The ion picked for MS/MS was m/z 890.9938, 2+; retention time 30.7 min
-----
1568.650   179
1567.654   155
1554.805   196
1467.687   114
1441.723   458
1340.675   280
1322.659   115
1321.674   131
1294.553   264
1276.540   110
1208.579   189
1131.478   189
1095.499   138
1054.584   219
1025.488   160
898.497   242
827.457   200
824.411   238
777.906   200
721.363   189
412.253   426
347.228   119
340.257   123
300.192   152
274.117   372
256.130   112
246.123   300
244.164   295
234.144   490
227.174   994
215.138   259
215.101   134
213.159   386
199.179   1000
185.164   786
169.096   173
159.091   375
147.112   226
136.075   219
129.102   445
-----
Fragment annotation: y(1) +K = 147.112, y(2) +S = 234.144, y(3) +I = 347.228, y(7) = 827.457, y(8) +A = 898.497, y(10) +GV = 1054.584, y(13) +GND = 1340.675, y(14) +T = 1441.723, y(14)²⁺ = 721.363, y(15) +I = 1554.805, y(15)²⁺ = 777.906, b(2) +LI = 227.174, b(3) +I = 340.257, b(13) = 1321.674, y(1)-H2O = 129.102, y(13)-H2O = 1322.659, a(2) = 199.179, internal-IT = 215.138
Top candidate: LIITGNDGVAHETLISK (0.99)
Mods: none
Molecular formula: C78H133N21O26
Monoisotopic mass: 1779.9731 Da
Share of listed intensity explained: 52%
Precursor neutral mass: 1779.973 Da

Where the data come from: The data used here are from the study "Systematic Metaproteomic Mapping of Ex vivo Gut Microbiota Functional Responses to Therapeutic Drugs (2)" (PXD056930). Sample conditions: organism: human gut metagenome; material: feces (ex vivo cultured gut microbiota). Protease used: trypsin. Fragment spectra were generated by HCD and measured on Orbitrap Exploris 480.